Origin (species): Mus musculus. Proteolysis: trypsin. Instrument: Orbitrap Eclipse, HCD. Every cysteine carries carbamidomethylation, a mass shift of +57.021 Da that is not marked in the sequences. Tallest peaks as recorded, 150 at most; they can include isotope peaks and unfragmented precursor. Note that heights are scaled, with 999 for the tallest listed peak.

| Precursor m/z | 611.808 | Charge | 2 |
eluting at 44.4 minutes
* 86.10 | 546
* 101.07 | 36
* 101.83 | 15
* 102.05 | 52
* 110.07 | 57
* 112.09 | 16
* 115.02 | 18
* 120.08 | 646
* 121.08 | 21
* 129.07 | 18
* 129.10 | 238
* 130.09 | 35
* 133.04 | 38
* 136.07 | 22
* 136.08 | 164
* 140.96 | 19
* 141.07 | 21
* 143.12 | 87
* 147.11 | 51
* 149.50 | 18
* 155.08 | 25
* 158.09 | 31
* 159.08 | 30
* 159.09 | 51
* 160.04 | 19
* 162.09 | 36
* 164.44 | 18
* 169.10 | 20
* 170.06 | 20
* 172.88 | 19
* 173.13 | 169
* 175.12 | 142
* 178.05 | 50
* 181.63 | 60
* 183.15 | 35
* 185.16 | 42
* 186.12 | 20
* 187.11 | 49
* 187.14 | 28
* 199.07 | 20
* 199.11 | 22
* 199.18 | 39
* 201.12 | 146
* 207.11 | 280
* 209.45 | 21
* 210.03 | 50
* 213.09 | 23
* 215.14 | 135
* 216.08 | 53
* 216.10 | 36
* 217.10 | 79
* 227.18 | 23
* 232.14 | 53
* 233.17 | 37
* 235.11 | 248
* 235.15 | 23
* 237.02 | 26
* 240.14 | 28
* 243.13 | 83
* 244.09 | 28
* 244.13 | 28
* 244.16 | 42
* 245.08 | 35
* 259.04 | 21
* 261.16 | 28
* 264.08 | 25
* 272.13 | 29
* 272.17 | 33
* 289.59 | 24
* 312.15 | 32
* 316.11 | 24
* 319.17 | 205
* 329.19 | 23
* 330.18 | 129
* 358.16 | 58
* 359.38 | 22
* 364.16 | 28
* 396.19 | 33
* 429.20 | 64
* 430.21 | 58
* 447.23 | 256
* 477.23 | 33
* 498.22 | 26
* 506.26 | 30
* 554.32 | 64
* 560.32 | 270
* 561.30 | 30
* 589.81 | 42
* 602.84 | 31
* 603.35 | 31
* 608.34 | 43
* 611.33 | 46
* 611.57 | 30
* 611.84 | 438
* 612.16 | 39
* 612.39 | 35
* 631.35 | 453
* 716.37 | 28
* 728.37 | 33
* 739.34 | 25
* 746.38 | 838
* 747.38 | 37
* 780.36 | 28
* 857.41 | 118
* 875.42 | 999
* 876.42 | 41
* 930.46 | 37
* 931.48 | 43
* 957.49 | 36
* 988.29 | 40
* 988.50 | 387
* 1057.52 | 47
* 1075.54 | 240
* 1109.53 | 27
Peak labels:
| m/z | ion |
|---|---|
| 175.12 | y1+ |
| 232.14 | y2+ |
| 319.17 | y3+ |
| 447.23 | y4+ |
| 560.32 | y5+ |
| 631.35 | y6+ |
| 746.38 | y7+ |
| 875.42 | y8+ |
| 988.50 | y9+ |
| 1075.54 | y10+ |
| 235.11 | b2+ |
| 477.23 | b4+ |
| 158.09 | y1-NH3+ |
| 728.37 | y7-H2O+ |
| 857.41 | y8-H2O+ |
| 1057.52 | y10-H2O+ |
| 217.10 | b2-H2O+ |
| 330.18 | b3-H2O+ |
| 207.11 | a2+ |
| 173.13 | int(SI-CO) |
| 201.12 | int(SI) |
| 215.14 | int(IE-CO) |
| 216.10 | int(QS) |
| 243.13 | int(IE) |
| 245.08 | int(ED) |
| 316.11 | int(EDA) |
| 358.16 | int(IED) |
| 429.20 | int(IEDA) |
| 86.10 | immonium L/I |
| 101.07 | immonium Q |
| 102.05 | immonium E |
| 112.09 | immonium R-NH3 |
| 120.08 | immonium F |
| 121.08 | immonium F isotope |
| 747.38 | y7+ isotope |
First choice: FSIEDALQSGR
Chance of being right: 99%
Alternatives: n/a
Modified residues: none
Formula: C52H83N15O19
Explained intensity: 68%
Cleavages seen: 10 of 10
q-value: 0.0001
Taxon: Mus musculus
Order taken from the database: none